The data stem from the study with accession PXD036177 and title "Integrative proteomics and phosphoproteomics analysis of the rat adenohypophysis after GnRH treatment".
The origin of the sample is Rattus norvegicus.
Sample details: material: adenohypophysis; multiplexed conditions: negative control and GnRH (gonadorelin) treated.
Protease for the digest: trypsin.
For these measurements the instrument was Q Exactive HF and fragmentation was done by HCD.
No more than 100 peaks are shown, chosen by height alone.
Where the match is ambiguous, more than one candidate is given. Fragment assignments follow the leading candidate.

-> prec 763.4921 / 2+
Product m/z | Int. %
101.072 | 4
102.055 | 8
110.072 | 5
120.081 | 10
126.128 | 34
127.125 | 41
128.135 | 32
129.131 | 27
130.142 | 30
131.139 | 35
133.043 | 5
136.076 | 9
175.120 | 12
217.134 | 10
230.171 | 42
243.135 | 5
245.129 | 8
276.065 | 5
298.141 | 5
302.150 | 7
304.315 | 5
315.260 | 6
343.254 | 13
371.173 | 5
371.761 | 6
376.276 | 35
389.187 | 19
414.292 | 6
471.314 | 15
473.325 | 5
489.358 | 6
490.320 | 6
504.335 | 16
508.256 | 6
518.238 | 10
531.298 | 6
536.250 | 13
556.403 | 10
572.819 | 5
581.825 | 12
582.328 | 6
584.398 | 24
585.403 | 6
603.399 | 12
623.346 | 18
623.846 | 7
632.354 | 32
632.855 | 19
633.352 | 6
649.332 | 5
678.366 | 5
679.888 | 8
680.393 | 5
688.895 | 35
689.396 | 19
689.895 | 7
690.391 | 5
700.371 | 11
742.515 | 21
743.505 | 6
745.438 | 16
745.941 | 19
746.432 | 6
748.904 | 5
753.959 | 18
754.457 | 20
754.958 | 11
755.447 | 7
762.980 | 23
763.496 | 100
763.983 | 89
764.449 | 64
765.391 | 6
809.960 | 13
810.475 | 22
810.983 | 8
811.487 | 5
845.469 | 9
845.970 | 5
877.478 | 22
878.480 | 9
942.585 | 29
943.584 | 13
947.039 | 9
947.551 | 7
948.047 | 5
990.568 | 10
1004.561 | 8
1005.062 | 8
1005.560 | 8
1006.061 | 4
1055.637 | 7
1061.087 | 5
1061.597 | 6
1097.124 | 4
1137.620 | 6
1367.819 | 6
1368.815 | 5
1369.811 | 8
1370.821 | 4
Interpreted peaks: 376.276 -> y1; 490.320 -> y2; 603.399 -> y3; 942.585 -> y6; 343.254 -> b1; 414.292 -> b2; 471.314 -> b3; 584.398 -> b4; 315.260 -> a1; 556.403 -> a4; 102.055 -> Imm-E; 230.171 -> whole tag; 126.128 -> tag reporter; 127.125 -> tag reporter; 128.135 -> tag reporter; 129.131 -> tag reporter; 130.142 -> tag reporter; 131.139 -> tag reporter; 585.403 -> b4 13C; 943.584 -> y6 13C
Candidate: [+229.1629]-LAGIPELLNK[+229.1629] [almost certain, 99%]
Elemental formula: C65[13C]8H126N14[15N]2O18
Precursor error: +3.4 ppm
Share of listed intensity explained: 30%
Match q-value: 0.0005
Protein: Ankyrin repeat domain 13 family, member D (Predicted) (Ankrd13d, A6HYX0)
Stretches of unproven order: P5-L7